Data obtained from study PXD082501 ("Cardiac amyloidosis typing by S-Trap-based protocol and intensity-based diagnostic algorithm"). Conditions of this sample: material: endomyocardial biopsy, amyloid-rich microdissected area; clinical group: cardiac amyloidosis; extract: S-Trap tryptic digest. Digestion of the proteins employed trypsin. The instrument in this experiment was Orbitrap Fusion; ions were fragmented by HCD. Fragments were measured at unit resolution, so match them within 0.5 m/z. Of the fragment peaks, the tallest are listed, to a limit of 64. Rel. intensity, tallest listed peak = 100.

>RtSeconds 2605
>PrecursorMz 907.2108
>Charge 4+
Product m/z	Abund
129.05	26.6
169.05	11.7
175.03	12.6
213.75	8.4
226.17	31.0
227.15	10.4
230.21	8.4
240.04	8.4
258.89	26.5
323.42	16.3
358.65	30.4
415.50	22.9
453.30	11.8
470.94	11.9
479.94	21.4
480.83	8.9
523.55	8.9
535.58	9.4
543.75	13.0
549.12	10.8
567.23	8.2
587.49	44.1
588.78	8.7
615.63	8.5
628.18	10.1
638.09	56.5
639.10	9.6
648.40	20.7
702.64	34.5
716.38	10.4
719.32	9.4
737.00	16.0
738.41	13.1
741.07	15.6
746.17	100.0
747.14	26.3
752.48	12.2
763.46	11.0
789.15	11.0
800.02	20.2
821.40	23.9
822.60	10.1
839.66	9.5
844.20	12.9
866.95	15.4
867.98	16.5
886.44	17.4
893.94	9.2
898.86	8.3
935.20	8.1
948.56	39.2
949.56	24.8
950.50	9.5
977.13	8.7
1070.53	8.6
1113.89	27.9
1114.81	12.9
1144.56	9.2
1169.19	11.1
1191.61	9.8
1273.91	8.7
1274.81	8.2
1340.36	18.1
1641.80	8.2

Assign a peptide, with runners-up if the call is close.
ASAAPKPEPVPVQKPTVTSVC[+47.9847]SETSQELAEGQRR
How sure: very likely
Competing matches: none in contention

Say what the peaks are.
* 175.03 = y1
* 230.21 = b3
* 258.89 = y4^2
* 323.42 = y5^2
* 358.65 = y6^2
* 415.50 = y7^2
* 479.94 = y8^2
* 523.55 = b11^2
* 543.75 = y9^2
* 587.49 = y10^2
* 638.09 = y11^2
* 702.64 = y12^2
* 716.38 = y6
* 746.17 = y13^2
* 752.48 = b8
* 800.02 = b16^2
* 821.40 = y14^2 or a9
* 948.56 = b10
* 949.56 = b10 iso1
* 1113.89 = y20^2
* 1144.56 = b12
* 1641.80 = y14

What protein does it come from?
Isoform 2 of PDZ and LIM domain protein 5 (PDLIM5, Q96HC4-2), residues 84 to 117 (not unique: other genes encoding it, 1).

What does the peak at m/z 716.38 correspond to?
The signal at m/z 716.38 is annotated y6: the last 6 residues (AEGQRR), charge 1+.

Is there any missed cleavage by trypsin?
1, after R33.

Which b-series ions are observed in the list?
b3, b8, b10, b11, b12 and b16.